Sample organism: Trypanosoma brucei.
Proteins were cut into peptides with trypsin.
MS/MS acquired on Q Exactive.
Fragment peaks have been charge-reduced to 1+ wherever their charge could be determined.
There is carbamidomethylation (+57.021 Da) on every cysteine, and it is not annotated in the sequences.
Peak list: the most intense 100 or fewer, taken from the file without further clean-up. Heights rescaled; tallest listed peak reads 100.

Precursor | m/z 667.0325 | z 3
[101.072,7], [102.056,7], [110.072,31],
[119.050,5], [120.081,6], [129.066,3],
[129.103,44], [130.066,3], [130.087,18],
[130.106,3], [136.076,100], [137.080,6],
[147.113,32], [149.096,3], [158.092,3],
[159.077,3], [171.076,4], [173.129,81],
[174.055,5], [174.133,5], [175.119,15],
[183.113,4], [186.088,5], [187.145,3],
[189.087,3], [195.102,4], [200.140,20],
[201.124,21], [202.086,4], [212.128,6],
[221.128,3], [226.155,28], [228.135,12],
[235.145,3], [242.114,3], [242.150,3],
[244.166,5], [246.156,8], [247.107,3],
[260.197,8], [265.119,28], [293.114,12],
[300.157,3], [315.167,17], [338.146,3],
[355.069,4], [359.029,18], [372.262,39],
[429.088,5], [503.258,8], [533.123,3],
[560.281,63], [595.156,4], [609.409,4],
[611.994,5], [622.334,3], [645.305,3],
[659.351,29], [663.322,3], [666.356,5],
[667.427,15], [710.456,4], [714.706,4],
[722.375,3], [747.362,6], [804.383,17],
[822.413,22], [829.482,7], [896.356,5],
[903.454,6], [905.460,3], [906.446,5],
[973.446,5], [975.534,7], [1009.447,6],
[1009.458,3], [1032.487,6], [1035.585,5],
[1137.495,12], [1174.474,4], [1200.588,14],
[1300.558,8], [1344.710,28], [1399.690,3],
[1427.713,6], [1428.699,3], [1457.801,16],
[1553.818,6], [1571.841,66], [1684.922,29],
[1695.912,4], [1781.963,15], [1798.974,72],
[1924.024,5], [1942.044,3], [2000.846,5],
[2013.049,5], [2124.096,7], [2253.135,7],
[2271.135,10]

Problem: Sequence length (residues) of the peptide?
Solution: The peptide is 17 residues long.

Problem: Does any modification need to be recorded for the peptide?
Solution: None.

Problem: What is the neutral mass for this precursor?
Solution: 1998.076 Da, obtained as 3 × (m/z − 1.00728).

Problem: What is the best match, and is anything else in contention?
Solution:
  SLNINLTTEEREQVPKK [0.99]

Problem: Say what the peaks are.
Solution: 101.072 immonium Q, 102.056 immonium E, 129.103 y1-H2O, 130.087 y1-NH3, 130.106 y1-H2O 13C, 147.113 y1, 173.129 a2, 174.133 a2 13C, 183.113 b2-H2O, 201.124 b2, 315.167 b3, 372.262 y3, 622.334 y10²⁺, 1344.710 y11, 1457.801 y12, 1553.818 y13-H2O, 1571.841 y13, 1684.922 y14, 1781.963 y15-NH3, 1798.974 y15

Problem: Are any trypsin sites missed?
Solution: 2 (after R11 and K16).

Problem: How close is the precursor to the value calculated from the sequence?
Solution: A theoretical m/z of 667.0321 puts the error at +0.6 ppm.